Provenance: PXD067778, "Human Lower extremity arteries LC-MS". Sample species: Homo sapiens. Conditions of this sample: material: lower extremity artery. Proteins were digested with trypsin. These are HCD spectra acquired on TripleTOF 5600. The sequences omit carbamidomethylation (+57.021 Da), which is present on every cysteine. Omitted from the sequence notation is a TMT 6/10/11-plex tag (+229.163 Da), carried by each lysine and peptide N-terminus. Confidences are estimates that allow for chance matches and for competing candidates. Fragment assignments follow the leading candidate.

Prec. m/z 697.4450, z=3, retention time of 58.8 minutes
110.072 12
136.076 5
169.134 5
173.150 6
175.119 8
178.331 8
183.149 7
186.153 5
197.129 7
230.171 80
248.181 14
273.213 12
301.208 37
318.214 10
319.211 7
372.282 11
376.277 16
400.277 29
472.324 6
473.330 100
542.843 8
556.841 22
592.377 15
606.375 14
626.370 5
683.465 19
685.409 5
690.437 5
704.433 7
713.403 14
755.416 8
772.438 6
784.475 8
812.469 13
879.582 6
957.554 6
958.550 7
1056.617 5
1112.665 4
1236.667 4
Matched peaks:
376.28 → y1 +K
473.33 → y2 +P
683.47 → y4 +PI
879.58 → y6 +PV
301.21 → b1 +A
400.28 → b2 +V
626.37 → b4 +PE
755.42 → b5 +E
1112.67 → b6 +K
556.84 → b6++
606.38 → b7++ +V
704.43 → b9++ +PV
273.21 → a1
372.28 → a2
169.13 → internal-VP-CO
197.13 → internal-VP
713.40 → internal-PEEK
812.47 → internal-PEEKV
230.17 → whole tag
Hits:
- AVPEEKVPVPIPK (99%)
Mods: only the fixed ones
Molecular formula: C90[13C]12H171N18[15N]3O24
Error: +0.6 ppm
Explained intensity: 72%
Bonds covered: 9 of 12
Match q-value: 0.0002
Species: Homo sapiens